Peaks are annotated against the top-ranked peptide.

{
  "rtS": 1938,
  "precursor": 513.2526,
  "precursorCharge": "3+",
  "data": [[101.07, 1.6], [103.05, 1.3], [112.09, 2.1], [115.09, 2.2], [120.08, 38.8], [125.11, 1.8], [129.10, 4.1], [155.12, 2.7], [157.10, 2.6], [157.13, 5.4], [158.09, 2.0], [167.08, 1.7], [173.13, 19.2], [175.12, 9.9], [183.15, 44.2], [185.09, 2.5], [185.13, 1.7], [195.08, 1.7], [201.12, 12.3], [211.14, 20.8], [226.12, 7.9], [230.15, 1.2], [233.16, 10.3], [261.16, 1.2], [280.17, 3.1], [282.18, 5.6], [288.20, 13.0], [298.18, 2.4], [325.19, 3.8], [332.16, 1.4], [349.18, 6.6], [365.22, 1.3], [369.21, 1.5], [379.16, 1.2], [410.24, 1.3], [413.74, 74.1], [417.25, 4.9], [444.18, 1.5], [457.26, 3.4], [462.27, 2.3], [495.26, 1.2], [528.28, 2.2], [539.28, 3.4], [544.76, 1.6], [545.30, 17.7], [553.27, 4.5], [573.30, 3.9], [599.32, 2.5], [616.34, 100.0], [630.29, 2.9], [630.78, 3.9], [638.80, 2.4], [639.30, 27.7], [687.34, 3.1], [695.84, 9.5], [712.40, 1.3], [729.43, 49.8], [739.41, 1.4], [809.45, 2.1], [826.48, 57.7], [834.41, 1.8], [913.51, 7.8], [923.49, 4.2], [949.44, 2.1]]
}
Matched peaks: 175.12 is y1, 349.18 is y3, 462.27 is y4, 687.34 is y6, 834.41 is y7, 949.44 is y8, 553.27 is y9(2+), 639.30 is y11(2+), 695.84 is y12(2+), 261.16 is b2, 638.80 is b11(2+), 158.09 is y1-NH3, 332.16 is y3-NH3, 573.30 is y5-NH3, 544.76 is y9-NH3(2+), 630.78 is y11-NH3(2+), 630.29 is b11-NH3(2+), 233.16 is a2, 444.18 is internal GDRD, 101.07 is imm(Q), 112.09 is imm(R-NH3), 120.08 is imm(F)
Rank 1: FLGDRDFN[Ammonia-loss]QLSSR, 45% or FLGDRDFNQ[Ammonia-loss]LSSR, 30%
Same sequence; the site is what is uncertain.
Observed mass: 1536.736 Da

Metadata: Proteins were proteolysed with trypsin. Measurements were performed with Q Exactive HF-X as the instrument.